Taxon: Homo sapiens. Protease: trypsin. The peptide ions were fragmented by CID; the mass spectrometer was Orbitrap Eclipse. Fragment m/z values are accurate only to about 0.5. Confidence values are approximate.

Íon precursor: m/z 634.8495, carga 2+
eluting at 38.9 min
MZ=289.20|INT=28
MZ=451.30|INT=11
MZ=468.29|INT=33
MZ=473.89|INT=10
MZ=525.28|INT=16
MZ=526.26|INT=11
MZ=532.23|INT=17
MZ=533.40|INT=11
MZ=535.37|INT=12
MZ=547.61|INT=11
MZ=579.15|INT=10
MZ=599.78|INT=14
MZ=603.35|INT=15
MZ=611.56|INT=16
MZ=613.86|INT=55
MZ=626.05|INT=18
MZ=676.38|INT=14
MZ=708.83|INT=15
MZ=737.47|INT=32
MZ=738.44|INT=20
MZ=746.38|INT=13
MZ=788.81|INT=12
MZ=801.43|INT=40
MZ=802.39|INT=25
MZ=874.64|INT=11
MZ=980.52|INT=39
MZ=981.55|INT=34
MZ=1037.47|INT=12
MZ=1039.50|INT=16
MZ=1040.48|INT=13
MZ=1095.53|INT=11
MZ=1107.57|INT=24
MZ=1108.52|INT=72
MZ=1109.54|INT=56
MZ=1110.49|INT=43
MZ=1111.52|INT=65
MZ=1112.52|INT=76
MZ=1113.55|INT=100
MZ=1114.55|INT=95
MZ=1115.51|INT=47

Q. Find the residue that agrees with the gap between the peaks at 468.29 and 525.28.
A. It works out to 56.99, which fits glycine (G) (residue mass 57.02).

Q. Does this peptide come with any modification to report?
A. Yes, record a TMTpro tag on the N-terminus.

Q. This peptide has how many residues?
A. A total of 10 residues.

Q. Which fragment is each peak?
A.
| m/z | ion |
|---|---|
| 801.43 | y9 |
| 980.52 | b7 |
| 468.29 | b1 |
| 737.47 | b4 |
| 289.20 | y3 |
| 802.39 | y9 M+1 |
| 626.05 | precursor-H2O 2+ |
| 532.23 | y6 |
| 525.28 | b2 |
| 1037.47 | b8 |

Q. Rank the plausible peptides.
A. (+304.21)-YGLVGGEGGR (98%)

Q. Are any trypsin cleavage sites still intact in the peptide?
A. Missed sites: 0.

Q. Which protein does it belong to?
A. Tenascin-R (TNR, Q92752), residues 538 to 547.

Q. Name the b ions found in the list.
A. b1, b2, b4, b7 and b8.

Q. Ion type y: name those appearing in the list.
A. y3, y6 and y9.